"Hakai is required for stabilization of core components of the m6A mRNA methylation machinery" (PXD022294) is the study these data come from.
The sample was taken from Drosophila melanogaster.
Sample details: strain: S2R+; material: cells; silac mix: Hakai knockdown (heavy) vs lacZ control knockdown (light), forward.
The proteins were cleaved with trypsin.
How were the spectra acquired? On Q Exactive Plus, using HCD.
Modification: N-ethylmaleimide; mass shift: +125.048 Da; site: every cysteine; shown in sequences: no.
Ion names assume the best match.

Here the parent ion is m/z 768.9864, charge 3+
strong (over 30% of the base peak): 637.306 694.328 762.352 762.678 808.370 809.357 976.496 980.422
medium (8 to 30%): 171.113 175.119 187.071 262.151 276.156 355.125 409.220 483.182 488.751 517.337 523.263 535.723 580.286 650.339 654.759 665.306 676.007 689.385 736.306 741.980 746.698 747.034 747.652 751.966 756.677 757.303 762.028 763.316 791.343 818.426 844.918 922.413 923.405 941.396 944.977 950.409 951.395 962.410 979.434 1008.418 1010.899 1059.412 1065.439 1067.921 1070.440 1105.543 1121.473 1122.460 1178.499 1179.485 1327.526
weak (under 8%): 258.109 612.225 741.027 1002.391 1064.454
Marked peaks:
694.328,y7+
980.422,a12+
637.306,y6+
808.370,y8+
979.434,y10+
763.316,p-NH3+++
262.151,y2+
1179.485,b15+
580.286,y5+
409.220,y3+
747.652,p-CH4SO+++
1067.921,y24++
962.410,y10-NH3+
175.119,y1+
187.071,int. GE
951.395,b11+
171.113,b2+
1122.460,b14+
1010.899,y23++
1065.439,b13+
1008.418,b12+
1059.412,y24-NH3++
523.263,y4+
791.343,y8-NH3+
922.413,y9+
654.759,b16-H2O++
665.306,b7+
1002.391,y23-NH3++
Likeliest peptide: GLNGGEHGGGN[Deamidated]GGGGM[Oxidation]GNNGGGNFSR (85%); another sequence or form (15%)
PTMs: deamidation on N11 and oxidation on M16; Theoretical neutral mass: 2303.9322 Da; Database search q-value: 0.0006; Precursor neutral mass: 2303.937 Da; Order not shown by the fragments: G1-L2, G4-H7, G8-N11